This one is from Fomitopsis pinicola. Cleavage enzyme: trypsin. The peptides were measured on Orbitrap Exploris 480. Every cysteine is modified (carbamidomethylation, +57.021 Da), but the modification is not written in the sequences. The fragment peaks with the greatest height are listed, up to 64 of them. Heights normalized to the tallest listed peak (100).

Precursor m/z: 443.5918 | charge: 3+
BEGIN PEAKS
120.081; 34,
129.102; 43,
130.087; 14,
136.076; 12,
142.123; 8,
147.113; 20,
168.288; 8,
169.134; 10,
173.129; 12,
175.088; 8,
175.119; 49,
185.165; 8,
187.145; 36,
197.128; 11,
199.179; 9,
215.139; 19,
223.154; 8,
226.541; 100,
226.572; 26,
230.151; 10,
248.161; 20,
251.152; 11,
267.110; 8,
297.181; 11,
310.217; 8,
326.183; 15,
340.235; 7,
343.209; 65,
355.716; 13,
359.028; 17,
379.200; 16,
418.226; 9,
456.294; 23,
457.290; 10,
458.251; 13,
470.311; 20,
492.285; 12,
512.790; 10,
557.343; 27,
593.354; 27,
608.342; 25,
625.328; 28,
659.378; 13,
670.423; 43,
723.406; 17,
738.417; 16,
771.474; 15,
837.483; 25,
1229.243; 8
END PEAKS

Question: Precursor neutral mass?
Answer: The value is 1327.754 Da, the product of (m/z − 1.00728) and 3.

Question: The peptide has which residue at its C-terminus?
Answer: Lysine, written K.

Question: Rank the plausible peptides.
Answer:
#1 LPREELVIMTK - 99%

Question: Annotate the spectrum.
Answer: y1-H2O at 129.102, y1-NH3 at 130.087, y1 at 147.113, b3-H2O 2+ at 175.119, y2-H2O at 230.151, y2 at 248.161, y3 at 379.200, y4 at 492.285, y10 2+ at 608.342, b5 at 625.328, b6 at 738.417, b7 at 837.483